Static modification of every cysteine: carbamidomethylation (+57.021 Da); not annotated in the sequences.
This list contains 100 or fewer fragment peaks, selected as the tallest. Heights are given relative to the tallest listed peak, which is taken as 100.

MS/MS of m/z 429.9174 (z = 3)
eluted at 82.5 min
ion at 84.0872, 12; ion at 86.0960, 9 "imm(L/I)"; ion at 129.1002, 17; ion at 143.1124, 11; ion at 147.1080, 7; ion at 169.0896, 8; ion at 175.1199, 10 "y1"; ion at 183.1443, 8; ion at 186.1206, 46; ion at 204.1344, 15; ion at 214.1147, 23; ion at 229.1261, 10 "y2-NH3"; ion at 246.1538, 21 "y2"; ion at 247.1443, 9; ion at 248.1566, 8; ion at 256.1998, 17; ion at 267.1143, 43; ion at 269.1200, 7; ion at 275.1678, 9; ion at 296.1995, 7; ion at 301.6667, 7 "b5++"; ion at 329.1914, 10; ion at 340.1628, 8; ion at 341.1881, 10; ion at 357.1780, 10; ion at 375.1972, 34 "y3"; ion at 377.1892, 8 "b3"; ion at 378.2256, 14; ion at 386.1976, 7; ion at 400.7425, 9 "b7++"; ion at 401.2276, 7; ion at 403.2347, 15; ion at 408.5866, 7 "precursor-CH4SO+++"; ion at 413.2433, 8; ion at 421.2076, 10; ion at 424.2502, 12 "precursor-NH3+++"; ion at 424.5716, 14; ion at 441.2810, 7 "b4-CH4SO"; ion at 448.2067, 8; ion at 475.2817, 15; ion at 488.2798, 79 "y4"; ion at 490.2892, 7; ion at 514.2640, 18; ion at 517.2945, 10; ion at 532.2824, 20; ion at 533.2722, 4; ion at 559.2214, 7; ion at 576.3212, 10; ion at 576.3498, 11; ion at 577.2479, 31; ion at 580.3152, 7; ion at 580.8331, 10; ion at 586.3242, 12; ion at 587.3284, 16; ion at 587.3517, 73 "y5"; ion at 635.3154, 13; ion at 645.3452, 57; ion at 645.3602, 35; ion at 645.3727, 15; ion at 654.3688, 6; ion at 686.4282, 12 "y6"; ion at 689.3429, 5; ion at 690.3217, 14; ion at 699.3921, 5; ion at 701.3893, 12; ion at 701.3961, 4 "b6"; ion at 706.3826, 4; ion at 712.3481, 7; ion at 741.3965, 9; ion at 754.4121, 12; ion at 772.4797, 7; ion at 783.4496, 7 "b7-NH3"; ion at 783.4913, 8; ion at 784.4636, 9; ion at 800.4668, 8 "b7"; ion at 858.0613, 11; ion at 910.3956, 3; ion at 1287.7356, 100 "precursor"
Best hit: KM(ox)TKPVVIEAR
Certainty: 99%
Other possibilities: none close
PTMs: oxidation on M2; Theoretical neutral mass: 1286.7380 Da; Mass error: -5.9 ppm; Bonds covered: 7 of 10; Observed mass: 1286.730 Da; Stretches of unproven order: K1-T3, K4-P5

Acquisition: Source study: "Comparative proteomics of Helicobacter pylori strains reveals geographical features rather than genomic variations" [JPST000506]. Digested with trypsin.